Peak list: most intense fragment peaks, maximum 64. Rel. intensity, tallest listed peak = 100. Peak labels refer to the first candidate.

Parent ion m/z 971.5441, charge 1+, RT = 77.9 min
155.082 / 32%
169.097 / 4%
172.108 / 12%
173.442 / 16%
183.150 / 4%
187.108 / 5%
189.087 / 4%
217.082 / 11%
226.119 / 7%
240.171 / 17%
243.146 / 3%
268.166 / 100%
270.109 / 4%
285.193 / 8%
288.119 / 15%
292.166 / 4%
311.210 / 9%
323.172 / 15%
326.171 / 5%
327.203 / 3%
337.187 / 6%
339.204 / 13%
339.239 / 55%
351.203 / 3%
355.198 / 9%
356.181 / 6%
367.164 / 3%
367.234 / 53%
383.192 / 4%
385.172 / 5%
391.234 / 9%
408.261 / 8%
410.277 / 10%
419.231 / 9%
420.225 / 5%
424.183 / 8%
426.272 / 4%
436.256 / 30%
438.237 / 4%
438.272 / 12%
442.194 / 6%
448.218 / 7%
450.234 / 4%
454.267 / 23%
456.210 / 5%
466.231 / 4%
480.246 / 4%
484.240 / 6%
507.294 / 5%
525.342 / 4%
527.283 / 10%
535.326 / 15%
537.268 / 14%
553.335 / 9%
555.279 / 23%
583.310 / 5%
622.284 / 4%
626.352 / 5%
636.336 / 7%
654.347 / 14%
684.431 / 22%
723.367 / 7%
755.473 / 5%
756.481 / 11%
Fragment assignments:
- y7, 684.43
- y8, 755.47
- b2, 217.08
- b3, 288.12
- b4, 385.17
- b5, 442.19
- b6, 555.28
- b7, 654.35
- b5-H2O, 424.18
- b6-H2O, 537.27
- b7-H2O, 636.34
- b8-H2O, 723.37
- a2, 189.09
- a6, 527.28
- a7, 626.35
Leading candidate: SEAPGLVSVI [confident]
Molecular formula: C43H74N10O15
Theoretical neutral mass: 970.5335 Da
Matched intensity: 20%
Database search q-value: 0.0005
Protein match: Protein FAM234A (FAM234A, Q9H0X4)
Location: 503-512
Species: Homo sapiens

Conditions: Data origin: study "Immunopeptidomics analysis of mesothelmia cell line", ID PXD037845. Taxonomy: Homo sapiens. No digest: the peptides were measured without adding a protease. Spectra were acquired on Orbitrap Fusion.